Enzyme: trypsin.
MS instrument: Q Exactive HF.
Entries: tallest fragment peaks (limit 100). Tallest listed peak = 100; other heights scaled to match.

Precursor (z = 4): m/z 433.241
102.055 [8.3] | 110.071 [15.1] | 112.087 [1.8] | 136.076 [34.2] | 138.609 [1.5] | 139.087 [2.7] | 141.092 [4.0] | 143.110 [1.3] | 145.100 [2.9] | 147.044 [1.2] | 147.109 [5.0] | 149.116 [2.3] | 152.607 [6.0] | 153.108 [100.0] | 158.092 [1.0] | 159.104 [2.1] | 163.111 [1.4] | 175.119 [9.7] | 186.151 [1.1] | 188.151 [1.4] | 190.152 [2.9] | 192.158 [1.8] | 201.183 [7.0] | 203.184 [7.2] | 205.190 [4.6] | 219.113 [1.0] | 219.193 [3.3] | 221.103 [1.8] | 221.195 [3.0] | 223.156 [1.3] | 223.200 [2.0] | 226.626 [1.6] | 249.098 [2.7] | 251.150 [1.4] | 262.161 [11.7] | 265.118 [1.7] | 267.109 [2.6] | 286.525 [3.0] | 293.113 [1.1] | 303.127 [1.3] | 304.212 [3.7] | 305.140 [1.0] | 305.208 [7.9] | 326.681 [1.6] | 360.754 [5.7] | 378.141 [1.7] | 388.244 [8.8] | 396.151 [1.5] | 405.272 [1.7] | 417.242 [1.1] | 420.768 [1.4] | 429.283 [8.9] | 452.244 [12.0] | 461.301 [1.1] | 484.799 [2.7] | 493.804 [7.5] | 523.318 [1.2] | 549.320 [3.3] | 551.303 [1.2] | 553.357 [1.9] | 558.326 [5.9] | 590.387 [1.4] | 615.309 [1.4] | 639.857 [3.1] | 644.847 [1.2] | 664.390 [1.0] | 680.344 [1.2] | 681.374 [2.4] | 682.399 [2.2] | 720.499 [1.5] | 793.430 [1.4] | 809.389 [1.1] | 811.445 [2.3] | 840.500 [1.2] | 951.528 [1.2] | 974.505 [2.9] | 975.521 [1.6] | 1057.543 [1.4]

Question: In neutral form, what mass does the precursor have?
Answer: Result 1728.935 Da; calc: (m/z − 1.00728) × 4.

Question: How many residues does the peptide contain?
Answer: It contains 8 residues.

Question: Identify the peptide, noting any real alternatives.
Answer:
#1 [iTRAQ8plex]-M[Oxidation]YEEHLK[iTRAQ8plex]R (high, 99%)

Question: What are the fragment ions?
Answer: 175.12: y1; 304.21: y2^2; 720.50: y3; 360.75: y3^2; 429.28: y4^2; 286.53: y4^3; 493.80: y5^2; 558.33: y6^2; 639.86: y7^2; 452.24: b1; 615.31: b2; 158.09: y1-NH3; 590.39: y2-NH3; 420.77: y4-NH3^2; 484.80: y5-H2O^2; 549.32: y6-H2O^2; 417.24: parent-CH4SO^4; 378.14: internal-EEH-H2O; 396.15: internal-EEH; 102.06: immonium E; 110.07: immonium H; 112.09: immonium R-NH3; 136.08: immonium Y